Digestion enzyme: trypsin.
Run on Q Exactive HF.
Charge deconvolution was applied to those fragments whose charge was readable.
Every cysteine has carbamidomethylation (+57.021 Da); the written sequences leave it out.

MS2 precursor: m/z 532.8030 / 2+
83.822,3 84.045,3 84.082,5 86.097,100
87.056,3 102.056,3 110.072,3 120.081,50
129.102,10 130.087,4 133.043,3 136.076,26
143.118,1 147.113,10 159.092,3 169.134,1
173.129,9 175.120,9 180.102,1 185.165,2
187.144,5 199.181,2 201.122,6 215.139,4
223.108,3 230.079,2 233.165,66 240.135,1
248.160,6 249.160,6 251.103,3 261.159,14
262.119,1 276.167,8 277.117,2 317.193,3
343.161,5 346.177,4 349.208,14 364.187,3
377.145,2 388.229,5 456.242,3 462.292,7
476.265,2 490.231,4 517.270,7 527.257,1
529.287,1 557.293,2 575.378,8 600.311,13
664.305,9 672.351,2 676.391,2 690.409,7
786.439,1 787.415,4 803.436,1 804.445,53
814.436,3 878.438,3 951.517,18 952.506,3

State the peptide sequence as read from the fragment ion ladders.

The precursor has m/z 532.8030 and charge 2+, which gives a neutral mass of 1063.591 Da.

Start at 19.018 (water plus a proton) and follow the y series from the C-terminus:
y1 147.113: +128.095 = K
y2 248.160: +101.047 = T
y3 349.208: +101.048 = T
y4 462.292: +113.084 = L/I
y5 575.378: +113.086 = L/I
y6 690.409: +115.031 = D
y7 804.445: +114.036 = N
y8 951.517: +147.072 = F
From the last y ion to the intact peptide (MH+): 113.08 = L/I

Reading the b ions from the N-terminus, with a proton (1.007) as the start:
b2 261.159: +260.152 = a gap (could be F + L/I, in either order)
b4 490.231: +229.072 = a gap (could be D + N, in either order)

The sequence assigned to this spectrum is LFNDLLTTK, and its computed mass is 1063.591 Da. The masses do not tell L from I, so that choice is not read from the ladders.

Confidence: confident, 99%
Matched peaks: 147.113 [y1] | 248.160 [y2] | 349.208 [y3] | 462.292 [y4] | 575.378 [y5] | 690.409 [y6] | 804.445 [y7] | 951.517 [y8] | 476.265 [y8²⁺] | 261.159 [b2] | 490.231 [b4] | 129.102 [y1-H2O] | 130.087 [y1-NH3] | 786.439 [y7-H2O] | 787.415 [y7-NH3] | 233.165 [a2] | 187.144 [LT-CO internal] | 215.139 [LT internal] | 230.079 [ND internal] | 262.119 [FN internal] | 343.161 [NDL internal] | 377.145 [FND internal] | 456.242 [NDLL internal] | 84.082 [Imm-K-NH3] | 86.097 [Imm-L/I] | 87.056 [Imm-N] | 120.081 [Imm-F]